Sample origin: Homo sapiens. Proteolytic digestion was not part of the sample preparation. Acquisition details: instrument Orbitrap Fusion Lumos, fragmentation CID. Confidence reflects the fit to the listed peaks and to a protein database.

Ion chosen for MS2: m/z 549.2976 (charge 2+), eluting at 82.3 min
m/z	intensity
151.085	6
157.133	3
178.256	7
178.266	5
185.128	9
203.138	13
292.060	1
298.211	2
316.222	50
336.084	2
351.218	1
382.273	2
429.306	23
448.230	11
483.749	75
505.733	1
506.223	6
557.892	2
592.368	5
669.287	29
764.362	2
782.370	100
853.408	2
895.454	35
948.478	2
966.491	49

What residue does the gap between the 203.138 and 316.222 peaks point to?
Difference 113.084, in line with leucine or isoleucine (L/I) (residue mass 113.084).

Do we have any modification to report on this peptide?
No, there is none to report.

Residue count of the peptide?
9 residues in total.

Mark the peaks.
- b_6, 782.370
- y_3, 316.222
- b_8, 966.491
- b_7, 895.454
- b_5, 669.287
- y_4, 429.306
- y_2, 203.138
- y_2-H2O, 185.128
- b_4, 506.223
- y_5, 592.368
- b_8-H2O, 948.478
- y_3-H2O, 298.211
- b_6-H2O, 764.362

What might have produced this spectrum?
FTQEYILAL (high)

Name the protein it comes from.
C-Maf-inducing protein (CMIP, Q8IY22), residues 286 to 294.

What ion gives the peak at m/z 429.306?
The ion y_4 accounts for m/z 429.306: the last 4 residues (ILAL), charge 1+.